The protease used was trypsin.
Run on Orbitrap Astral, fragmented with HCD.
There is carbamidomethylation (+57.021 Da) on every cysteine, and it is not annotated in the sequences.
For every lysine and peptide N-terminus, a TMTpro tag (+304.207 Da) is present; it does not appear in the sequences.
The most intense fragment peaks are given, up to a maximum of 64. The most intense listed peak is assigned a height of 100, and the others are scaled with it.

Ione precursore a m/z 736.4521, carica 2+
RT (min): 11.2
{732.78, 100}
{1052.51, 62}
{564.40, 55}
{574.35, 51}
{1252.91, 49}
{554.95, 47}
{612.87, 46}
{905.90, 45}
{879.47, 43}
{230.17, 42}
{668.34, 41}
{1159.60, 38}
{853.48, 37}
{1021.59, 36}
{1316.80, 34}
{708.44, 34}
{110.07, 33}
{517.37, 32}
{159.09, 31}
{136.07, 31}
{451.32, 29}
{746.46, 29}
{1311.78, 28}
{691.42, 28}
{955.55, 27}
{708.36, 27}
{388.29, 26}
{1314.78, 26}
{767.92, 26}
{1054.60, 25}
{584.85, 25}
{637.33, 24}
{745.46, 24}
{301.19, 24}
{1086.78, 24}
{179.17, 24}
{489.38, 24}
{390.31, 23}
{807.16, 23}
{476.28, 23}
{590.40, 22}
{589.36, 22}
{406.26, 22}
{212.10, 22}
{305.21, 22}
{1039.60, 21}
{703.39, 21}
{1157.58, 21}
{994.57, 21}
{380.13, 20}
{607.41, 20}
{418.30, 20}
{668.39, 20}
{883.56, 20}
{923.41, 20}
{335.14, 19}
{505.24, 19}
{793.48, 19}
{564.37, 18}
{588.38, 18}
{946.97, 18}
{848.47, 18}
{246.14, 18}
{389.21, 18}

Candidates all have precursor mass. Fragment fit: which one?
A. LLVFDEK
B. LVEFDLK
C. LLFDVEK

B
For the b and y ions, the match counts are 4 for A, 8 for B and 5 for C.

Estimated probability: 0.95
Fragment ions: tag ion (305.21) | a1 (390.31) | b1 (418.30) | y1 (451.32) | a2 (489.38) | b2 (517.37) | y2 (564.40) | b4 (793.48) | y5 (955.55) | b6 (1021.59) | y6 (1054.60)